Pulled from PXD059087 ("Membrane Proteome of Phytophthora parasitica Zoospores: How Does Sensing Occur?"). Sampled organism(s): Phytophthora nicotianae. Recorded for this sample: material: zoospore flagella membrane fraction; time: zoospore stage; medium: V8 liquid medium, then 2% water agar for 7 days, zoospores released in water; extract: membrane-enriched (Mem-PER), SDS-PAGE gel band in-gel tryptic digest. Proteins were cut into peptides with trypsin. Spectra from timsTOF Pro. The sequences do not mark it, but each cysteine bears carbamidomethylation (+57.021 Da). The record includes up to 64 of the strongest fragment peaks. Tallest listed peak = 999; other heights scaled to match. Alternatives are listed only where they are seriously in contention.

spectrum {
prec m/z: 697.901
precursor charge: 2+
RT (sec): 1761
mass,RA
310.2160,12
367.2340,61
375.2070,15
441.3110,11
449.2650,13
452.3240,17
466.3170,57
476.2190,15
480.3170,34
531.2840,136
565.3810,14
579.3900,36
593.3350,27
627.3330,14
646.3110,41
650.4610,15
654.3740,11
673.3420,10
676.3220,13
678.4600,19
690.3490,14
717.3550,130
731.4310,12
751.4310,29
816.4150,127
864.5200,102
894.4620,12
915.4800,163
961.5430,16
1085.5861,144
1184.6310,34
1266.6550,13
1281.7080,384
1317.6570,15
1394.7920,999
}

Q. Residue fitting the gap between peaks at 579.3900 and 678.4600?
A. The separation is 99.0700, consistent with valine (V) at residue mass 99.0684.

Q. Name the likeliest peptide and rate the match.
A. IPVGLVVADPDTAK
Conf.: high, 99%

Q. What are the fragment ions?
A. 531.2840 [y5], 646.3110 [y6], 717.3550 [y7], 816.4150 [y8], 915.4800 [y9], 1085.5861 [y11], 1184.6310 [y12], 1281.7080 [y13], 310.2160 [b3], 367.2340 [b4], 480.3170 [b5], 579.3900 [b6], 678.4600 [b7], 864.5200 [b9], 452.3240 [a5], 650.4610 [a7], 1394.7920 [precursor]

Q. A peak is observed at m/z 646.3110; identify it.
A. Assignment for m/z 646.3110: y6, i.e. the last 6 residues (DPDTAK), charge 1+.

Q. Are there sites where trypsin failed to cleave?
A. No missed sites.